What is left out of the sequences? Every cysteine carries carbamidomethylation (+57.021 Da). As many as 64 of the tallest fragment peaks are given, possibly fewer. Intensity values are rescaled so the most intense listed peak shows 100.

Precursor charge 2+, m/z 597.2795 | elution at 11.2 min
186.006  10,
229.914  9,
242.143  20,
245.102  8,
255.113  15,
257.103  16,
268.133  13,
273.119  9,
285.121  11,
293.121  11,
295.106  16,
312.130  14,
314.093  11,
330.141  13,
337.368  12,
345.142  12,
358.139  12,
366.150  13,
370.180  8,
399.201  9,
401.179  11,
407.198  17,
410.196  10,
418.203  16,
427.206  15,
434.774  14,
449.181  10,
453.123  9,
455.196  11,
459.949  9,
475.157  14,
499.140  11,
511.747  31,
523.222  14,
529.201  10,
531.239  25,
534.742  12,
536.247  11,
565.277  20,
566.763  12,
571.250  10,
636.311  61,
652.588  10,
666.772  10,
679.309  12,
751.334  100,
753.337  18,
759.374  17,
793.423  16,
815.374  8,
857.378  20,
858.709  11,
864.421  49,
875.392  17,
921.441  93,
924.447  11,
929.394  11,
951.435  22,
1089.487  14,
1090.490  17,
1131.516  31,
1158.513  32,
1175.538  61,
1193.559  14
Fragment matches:
- y3, 418.203
- y4, 565.277
- y5, 636.311
- y6, 751.334
- y7, 864.421
- y8, 921.441
- y9²⁺, 511.747
- b3, 273.119
- b4, 330.141
- y3-NH3, 401.179
- b3-H2O, 255.113
- b4-H2O, 312.130
- prec, 1193.559
Hits:
  NGTGIDAFQDR - 99%
Calculated monoisotopic mass: 1192.5473 Da
Mass error: -2.4 ppm
Share of listed intensity explained: 38%
Protein match: Immunogenic protein (imp, Q9HRU5)
Location: 103-113
Measured neutral mass: 1192.544 Da
Residues the ladder does not order: N1-G2, Q9-R11

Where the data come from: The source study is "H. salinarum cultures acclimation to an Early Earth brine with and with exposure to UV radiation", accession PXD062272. Source organism: Halobacterium salinarum NRC-1. The sample: strain: NRC-1; material: cell envelope extract; extract: cell envelope proteins, tryptic digest. Digested with trypsin. The measurements were made on maXis.